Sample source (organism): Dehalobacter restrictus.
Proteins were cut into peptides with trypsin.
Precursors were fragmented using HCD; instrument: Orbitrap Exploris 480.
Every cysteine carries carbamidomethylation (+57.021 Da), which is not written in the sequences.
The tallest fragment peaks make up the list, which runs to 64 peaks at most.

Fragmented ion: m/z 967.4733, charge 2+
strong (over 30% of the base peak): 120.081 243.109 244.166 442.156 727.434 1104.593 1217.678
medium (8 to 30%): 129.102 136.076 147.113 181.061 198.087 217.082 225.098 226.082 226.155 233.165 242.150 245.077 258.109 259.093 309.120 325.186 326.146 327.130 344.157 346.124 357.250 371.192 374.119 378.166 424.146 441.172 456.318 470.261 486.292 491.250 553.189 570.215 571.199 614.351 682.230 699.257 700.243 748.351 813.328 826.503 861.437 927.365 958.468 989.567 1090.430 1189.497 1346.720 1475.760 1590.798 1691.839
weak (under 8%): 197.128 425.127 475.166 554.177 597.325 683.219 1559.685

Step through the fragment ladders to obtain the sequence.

The precursor, m/z 967.4733 with charge state 2+, has neutral mass 1932.932 Da.

The y ions, taken from the C-terminus, build up from water plus a proton (19.018):
y1 147.113: +128.095 = K
y2 244.166: +97.053 = P
y3 357.250: +113.084 = L/I
y4 486.292: +129.042 = E
y5 614.351: +128.059 = Q
y6 727.434: +113.083 = L/I
y7 826.503: +99.069 = V
y8 989.567: +163.064 = Y
y9 1104.593: +115.026 = D
y10 1217.678: +113.085 = L/I
y11 1346.720: +129.042 = E
y12 1475.760: +129.040 = E
y13 1590.798: +115.038 = D
y14 1691.839: +101.041 = T
What is left from the last y ion to MH+: 242.10 = maybe N + Q; order not shown

With a proton (1.007) as the starting point, the b ladder from the N-terminus reads:
b2 243.109: +242.102 = maybe N + Q; order not shown
b3 344.157: +101.048 = T

That gives [242.102 Da]TDEELDYVLQELPK; these steps do not settle the rest. I and L are not distinguished.

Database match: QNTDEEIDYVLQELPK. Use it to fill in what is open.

QN accounts for the 242.102 gap (calc. 242.102).
The peptide's calculated mass is 1932.932 Da.

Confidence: very strong
What each peak is: y2 (244.166), y9 (1104.593), y6 (727.434), b4-NH3 (442.156), y10 (1217.678), b2 (243.109), b2-NH3 (226.082), LQE internal (371.192), y8 (989.567), y3 (357.250), b5-NH3 (571.199), y1 (147.113), y5 (614.351), y11 (1346.720), b6-NH3 (700.243), y1-H2O (129.102), y4 (486.292), y7 (826.503), b3-NH3 (327.130), b4-H2O (441.172), DE internal (245.077), prec-H2O 2+ (958.468), immonium Y (136.076), y2-H2O (226.155), b2-H2O (225.098), LQ internal (242.150), b10-H2O (1189.497), QE internal (258.109), DEE internal (374.119), EE internal (259.093), b8-H2O (927.365), b6-H2O (699.257), TD internal (217.082), b3 (344.157), y12 (1475.760), y13 (1590.798), b5-H2O (570.215), TDE internal (346.124), b9-H2O (1090.430), b3-H2O (326.146), DYV internal (378.166), IDYV internal (491.250), b7-NH3 (813.328), y14 (1691.839), VLQE internal (470.261), TDEE internal (475.166), y5-NH3 (597.325), b13-H2O (1559.685)